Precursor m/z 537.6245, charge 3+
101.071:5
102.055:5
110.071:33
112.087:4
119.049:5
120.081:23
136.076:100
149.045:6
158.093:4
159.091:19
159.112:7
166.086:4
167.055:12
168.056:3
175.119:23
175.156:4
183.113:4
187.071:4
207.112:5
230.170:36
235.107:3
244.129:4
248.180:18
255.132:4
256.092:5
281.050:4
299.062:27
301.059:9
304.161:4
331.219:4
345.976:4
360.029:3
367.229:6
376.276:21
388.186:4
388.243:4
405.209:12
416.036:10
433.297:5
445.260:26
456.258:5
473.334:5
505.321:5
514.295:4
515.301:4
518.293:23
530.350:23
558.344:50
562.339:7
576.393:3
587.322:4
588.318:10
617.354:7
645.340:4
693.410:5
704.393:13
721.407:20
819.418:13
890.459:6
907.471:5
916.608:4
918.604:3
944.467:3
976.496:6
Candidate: (+229.16)-TGGIYADSVLTER 99%
Bond coverage: 11 of 12; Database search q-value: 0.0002; Order not shown by the fragments: S8-V9
Identified fragments: 102.055 is imm E, 112.087 is imm R-NH3, 136.076 is imm Y, 158.093 is y_1-NH3+, 175.119 is y_1+, 187.071 is internal-AD, 207.112 is internal-YA-CO, 230.170 is whole tag, 235.107 is internal-YA, 304.161 is y_2+, 331.219 is b_1+, 388.186 is y_3-NH3+, 388.243 is b_2+, 405.209 is y_3+, 445.260 is b_3+, 518.293 is y_4+, 530.350 is a_4+, 558.344 is b_4+, 693.410 is a_5+, 704.393 is y_6+, 721.407 is b_5+, 819.418 is y_7+, 890.459 is y_8+, 907.471 is b_7+, 976.496 is b_8-H2O+

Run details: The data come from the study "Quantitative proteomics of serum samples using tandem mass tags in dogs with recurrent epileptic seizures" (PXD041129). The sample was sourced from Canis lupus. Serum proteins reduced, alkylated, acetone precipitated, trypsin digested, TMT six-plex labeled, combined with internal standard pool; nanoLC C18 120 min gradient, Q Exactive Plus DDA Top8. Experimental condition: material: serum. Cleaved with trypsin.